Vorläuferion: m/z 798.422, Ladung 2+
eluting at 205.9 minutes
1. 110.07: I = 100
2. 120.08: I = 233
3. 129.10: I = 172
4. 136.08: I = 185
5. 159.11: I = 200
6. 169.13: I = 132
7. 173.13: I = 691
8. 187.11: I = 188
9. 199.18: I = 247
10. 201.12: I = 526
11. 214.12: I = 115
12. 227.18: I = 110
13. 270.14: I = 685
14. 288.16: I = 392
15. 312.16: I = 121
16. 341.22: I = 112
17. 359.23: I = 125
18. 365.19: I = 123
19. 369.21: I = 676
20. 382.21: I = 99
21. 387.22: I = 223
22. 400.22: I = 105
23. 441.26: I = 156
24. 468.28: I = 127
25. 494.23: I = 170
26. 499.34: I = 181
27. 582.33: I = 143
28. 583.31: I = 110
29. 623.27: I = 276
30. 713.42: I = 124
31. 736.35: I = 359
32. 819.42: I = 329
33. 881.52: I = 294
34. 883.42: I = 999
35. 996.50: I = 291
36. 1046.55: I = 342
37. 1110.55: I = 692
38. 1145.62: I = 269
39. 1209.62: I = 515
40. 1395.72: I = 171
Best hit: SLSVVNIFLEEM[+15.9949]AK
Confidence: 99%
Other contenders: none
PTMs: oxidation on M12; Molecular formula: C71H118N16O23S; Matched intensity: 84%; Cleavages seen: 10 of 13; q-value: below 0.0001; Observed mass: 1594.829 Da
Assignments: immonium F (120.08); y1-H2O (129.10); int. SV-CO (159.11); a2 (173.13); int. SV (187.11); b2 (201.12); int. VN (214.12); b3-H2O (270.14); b3 (288.16); a4 (359.23); y3 (365.19); b4-H2O (369.21); b4 (387.22); int. SVVN (400.22); b5-H2O (468.28); y4 (494.23); b6-H2O (582.33); b6-NH3 (583.31); y5 (623.27); b7 (713.42); y6 (736.35); y7-CH4SO (819.42); y7 (883.42); y8 (996.50); y9-CH4SO (1046.55); y9 (1110.55); y10-CH4SO (1145.62); y10 (1209.62); y12 (1395.72)

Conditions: The origin of the sample is Drosophila melanogaster. Conditions of this sample: strain: S2R+; material: cells; genotype: control knockdown (lacZ dsRNA). For digestion, trypsin was used. MS/MS on Q Exactive Plus, fragmentation by HCD.